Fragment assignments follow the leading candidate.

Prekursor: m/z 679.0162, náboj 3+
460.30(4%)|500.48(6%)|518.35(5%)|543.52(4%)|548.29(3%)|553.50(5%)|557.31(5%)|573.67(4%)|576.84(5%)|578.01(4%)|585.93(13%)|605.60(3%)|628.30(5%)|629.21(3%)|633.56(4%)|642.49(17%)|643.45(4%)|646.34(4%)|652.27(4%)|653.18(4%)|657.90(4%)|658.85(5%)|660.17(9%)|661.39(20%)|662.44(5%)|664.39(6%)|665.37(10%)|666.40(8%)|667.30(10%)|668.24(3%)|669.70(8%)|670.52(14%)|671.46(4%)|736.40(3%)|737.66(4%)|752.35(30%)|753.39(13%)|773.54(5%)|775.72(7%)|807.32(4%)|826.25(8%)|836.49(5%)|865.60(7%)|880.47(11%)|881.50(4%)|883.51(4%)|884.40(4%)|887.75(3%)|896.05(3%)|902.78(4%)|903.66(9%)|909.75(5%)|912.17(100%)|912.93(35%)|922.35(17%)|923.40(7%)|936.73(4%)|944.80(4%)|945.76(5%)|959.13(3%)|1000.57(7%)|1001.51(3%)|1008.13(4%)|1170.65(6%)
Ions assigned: y18++ (912.17), y7 (752.35), b13++ (642.49), b12++ (585.93), y7 isotope (753.39), y6 (665.37), y16++ (826.25), b10 (1000.57), b12 (1170.65), b11++ (557.31), y10++ (518.35), y17++ (883.51), b10 isotope (1001.51)
Putative IDs:
#1 VIGDTGDKVDIGLSDNAFAK - 99%
PTMs: none
Formula: C88H143N23O32
Precursor error: -0.1 ppm
Intensity explained: 41%
Backbone bonds with an ion: 8 of 19
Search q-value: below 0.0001
Residues the ladder does not order: V1-I2, T5-D10, D15-K20

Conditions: The study covers Bathymodiolus thermophilus and Bathymodiolus azoricus. Experimental condition: material: gill tissue. The protease used was trypsin. Fragments were measured at unit resolution, so match them within 0.5 m/z.